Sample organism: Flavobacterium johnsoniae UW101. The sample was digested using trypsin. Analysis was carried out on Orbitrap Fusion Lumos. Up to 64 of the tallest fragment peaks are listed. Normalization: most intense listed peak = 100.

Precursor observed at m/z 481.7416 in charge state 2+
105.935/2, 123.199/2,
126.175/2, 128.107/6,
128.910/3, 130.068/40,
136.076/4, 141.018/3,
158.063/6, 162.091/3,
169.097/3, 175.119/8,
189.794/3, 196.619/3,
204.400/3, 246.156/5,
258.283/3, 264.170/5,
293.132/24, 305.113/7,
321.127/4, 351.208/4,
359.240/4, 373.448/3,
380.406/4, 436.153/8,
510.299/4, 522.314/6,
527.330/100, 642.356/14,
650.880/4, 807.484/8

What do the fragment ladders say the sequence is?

The uncharged mass of the precursor at m/z 481.7416 (2+) is 961.469 Da.

y ions read from the C-terminal end; the starting point is water plus a proton (19.018):
y1 175.119: +156.101 = R
y2 246.156: +71.037 = A
y3 359.240: +113.084 = L/I
y5 527.330: +168.090 = a gap (could be A + P, in either order)
y6 642.356: +115.026 = D
From the final y ion to the full peptide (MH+): 320.12 = an open gap

With a proton (1.007) as the starting point, the b ladder from the N-terminus reads:
b1 158.063: +157.056 = M with the terminal +26.02
b2 321.127: +163.064 = Y
b3 436.153: +115.026 = D

Together the steps give (+26)-MYD<gap 168.090>LAR, with each open stretch written as its mass. Read L as L or I.

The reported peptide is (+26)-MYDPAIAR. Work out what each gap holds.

168.090 Da is PA, whose residues add up to 168.090.
Calculated mass 961.469 Da; observed 961.469 Da.

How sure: high
Marked peaks: 527.33: y5; 130.07: a1; 293.13: a2; 642.36: y6; 436.15: b3; 175.12: y1; 158.06: b1; 264.17: y5^2; 246.16: y2; 321.13: b2; 136.08: immonium Y; 359.24: y3; 510.30: y5-NH3; 169.10: internal-PA